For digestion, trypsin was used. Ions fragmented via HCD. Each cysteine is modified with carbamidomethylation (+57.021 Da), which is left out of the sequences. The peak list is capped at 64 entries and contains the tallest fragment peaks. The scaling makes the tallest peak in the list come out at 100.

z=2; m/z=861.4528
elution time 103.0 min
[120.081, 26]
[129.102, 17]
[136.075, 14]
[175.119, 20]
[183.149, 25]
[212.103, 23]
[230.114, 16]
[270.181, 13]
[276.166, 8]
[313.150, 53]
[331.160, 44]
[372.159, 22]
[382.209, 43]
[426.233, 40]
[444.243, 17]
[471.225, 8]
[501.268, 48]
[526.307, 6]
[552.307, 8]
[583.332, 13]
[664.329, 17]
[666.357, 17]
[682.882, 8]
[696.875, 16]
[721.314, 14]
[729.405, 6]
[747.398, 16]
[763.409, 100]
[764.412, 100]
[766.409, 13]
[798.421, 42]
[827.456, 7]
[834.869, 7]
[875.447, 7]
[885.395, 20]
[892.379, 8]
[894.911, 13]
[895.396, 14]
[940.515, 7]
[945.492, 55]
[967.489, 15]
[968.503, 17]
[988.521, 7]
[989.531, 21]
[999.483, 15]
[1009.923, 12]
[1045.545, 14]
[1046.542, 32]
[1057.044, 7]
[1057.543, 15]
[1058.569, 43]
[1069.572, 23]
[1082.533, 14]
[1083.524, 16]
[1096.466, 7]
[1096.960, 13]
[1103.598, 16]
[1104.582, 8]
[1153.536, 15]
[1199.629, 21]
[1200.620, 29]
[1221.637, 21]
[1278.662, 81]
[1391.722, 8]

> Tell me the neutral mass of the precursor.
1720.891 Da, which is the difference m/z − 1.00728 multiplied by 2.

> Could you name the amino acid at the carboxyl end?
It is arginine (R).

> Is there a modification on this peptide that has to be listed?
Yes. The peptide carries the following: carbamylation on the N-terminus.

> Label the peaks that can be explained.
{"Imm-F": 120.08, "Imm-Y": 136.08, "y1": 175.12, "b2-H2O": 212.10, "b2": 230.11, "y2": 276.17, "b3-H2O": 313.15, "b3": 331.16, "b4-H2O": 426.23, "b4": 444.24, "b5": 501.27, "y4": 526.31, "y5": 583.33, "b6": 664.33, "y7": 798.42, "y8": 945.49, "y9": 1058.57, "y10": 1221.64, "y11": 1278.66, "y12": 1391.72}

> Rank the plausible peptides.
[Carbamyl]-SVTLGYLFSQGHLTR
How sure: high
Next best: none close

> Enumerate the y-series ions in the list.
y1, y2, y4, y5, y7, y8, y9, y10, y11 and y12.